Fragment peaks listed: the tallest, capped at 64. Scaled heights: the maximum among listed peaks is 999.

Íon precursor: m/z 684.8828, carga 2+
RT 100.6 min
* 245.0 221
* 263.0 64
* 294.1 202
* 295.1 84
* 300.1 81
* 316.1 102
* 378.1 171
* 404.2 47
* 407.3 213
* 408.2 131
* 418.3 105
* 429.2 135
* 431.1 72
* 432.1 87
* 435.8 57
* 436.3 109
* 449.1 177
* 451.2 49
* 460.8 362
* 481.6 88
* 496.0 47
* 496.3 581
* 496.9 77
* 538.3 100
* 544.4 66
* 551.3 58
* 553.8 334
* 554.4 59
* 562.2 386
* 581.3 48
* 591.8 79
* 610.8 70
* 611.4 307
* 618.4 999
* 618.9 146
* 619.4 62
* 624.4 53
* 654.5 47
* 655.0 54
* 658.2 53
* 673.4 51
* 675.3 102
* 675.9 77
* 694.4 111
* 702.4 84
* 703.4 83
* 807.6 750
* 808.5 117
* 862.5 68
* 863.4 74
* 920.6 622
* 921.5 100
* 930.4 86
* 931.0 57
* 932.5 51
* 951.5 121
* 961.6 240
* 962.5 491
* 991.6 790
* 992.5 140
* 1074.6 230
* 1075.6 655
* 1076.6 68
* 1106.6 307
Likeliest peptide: [+304.2071]-LYLILADED
Match confidence: confident, 99%
Modified residues: a TMTpro tag on the N-terminus; Molecular formula: C57[13C]7H102N10[15N]2O20; Calculated mass: 1367.7509 Da; Precursor error: +0.1 ppm; Share of listed intensity explained: 38%; Protein: Transcriptional regulator, PadR family (KY5_1097c, A0A291Q3Q1); Residues whose order the peaks leave open: E8-D9
Annotation:
mz,ion
263.0,y2
378.1,y3
449.1,y4
562.2,y5
675.3,y6
951.5,y8
418.3,b1
581.3,b2
694.4,b3
807.6,b4
920.6,b5
991.6,b6
1106.6,b7
245.0,y2-H2O
431.1,y4-H2O
675.9,prec-H2O^2
808.5,b4+i
921.5,b5+i
992.5,b6+i

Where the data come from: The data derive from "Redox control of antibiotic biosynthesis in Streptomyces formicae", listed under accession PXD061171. The sample was obtained from Streptomyces formicae. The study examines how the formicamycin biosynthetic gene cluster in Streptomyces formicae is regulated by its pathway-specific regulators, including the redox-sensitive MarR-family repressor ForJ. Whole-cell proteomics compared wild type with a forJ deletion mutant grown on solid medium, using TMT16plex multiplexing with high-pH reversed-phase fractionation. Sample conditions: material: whole-cell biomass; medium: SFM agar; time: 5 days growth. Proteins were proteolysed with trypsin. Data were collected with CID fragmentation on Orbitrap Eclipse. Fragment masses are of low resolution, good to about 0.5 m/z.